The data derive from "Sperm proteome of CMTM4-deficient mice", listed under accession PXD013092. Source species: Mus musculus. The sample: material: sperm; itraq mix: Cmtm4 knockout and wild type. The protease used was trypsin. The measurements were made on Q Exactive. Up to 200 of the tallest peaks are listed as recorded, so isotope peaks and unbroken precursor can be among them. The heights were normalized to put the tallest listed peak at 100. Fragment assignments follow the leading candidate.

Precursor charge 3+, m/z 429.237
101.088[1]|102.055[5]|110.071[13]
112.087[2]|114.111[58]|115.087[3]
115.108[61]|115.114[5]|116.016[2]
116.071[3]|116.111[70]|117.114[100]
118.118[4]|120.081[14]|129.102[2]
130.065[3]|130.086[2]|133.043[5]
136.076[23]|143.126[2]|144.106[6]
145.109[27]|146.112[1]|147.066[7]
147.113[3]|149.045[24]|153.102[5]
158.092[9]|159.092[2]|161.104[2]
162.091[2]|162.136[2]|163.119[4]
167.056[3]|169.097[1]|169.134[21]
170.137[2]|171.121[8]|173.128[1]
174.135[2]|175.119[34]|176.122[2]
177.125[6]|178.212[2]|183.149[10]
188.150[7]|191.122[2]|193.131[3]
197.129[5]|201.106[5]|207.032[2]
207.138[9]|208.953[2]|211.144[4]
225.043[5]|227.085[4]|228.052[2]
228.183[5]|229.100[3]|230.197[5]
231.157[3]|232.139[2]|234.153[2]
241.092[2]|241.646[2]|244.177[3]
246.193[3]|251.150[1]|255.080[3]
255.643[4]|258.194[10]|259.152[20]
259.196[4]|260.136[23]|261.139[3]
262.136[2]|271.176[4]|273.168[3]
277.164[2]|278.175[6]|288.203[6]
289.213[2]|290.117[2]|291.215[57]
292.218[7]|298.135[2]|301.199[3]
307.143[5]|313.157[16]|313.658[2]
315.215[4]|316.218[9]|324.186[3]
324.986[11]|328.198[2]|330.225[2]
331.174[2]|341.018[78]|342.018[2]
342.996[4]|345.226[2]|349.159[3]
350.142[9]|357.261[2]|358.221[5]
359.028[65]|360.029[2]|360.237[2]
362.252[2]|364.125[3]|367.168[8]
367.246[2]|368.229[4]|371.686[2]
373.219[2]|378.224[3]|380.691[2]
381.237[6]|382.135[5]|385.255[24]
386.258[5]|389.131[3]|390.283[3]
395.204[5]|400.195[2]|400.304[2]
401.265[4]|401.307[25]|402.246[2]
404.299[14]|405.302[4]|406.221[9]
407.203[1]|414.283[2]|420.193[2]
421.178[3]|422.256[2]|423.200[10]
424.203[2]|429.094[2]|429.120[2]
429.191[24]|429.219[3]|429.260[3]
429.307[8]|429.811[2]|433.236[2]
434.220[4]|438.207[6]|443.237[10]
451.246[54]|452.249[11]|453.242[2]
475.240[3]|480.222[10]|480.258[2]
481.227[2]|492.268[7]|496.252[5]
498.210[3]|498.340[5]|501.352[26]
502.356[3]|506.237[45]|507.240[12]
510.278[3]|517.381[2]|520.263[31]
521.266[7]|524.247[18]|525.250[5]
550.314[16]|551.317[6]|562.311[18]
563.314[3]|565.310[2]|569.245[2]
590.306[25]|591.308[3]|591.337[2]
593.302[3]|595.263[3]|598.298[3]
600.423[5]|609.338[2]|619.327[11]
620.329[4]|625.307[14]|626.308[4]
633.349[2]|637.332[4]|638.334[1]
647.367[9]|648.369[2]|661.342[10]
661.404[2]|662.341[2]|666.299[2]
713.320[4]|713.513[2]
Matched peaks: Imm-E 102.06, Imm-H 110.07, Imm-R-NH3 112.09, tag reporter 114.11, tag reporter 115.11, tag reporter 115.11, tag reporter 116.11, tag reporter 117.11, tag reporter isotope 118.12, Imm-Y 136.08, tag ion 145.11, tag ion isotope 146.11, y(1)-NH3 158.09, y(1) 175.12, y(1) isotope 176.12, b(2)^2 191.12, y(3)^2 193.13, b(1) 244.18, b(3)^2 255.64, y(2)-NH3 271.18, y(2) 288.20, b(4)^2 313.16, b(4)^2 isotope 313.66, y(3)-H2O 367.25, y(3)-NH3 368.23, b(2) 381.24, y(3) 385.26, y(3) isotope 386.26, y(7)^2 453.24, b(3)-H2O 492.27, y(4) 498.34, b(3) 510.28, b(4) 625.31, b(4) isotope 626.31, y(5) 661.40
Likeliest peptide: [+144.1021]-VHEDYLPIR
How sure: 99%
Mods: an iTRAQ 4-plex tag on the N-terminus
Chemical formula: C56[13C]3H92N15[15N]O16
Matched intensity: 32%
Bond coverage: 8 of 8
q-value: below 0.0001
From protein: Sperm microtubule associated protein 2-like (Spmap2l, Q9DA15)
Protein positions: 386-394
Measured neutral mass: 1284.689 Da
Order not fixed by the main ion series: none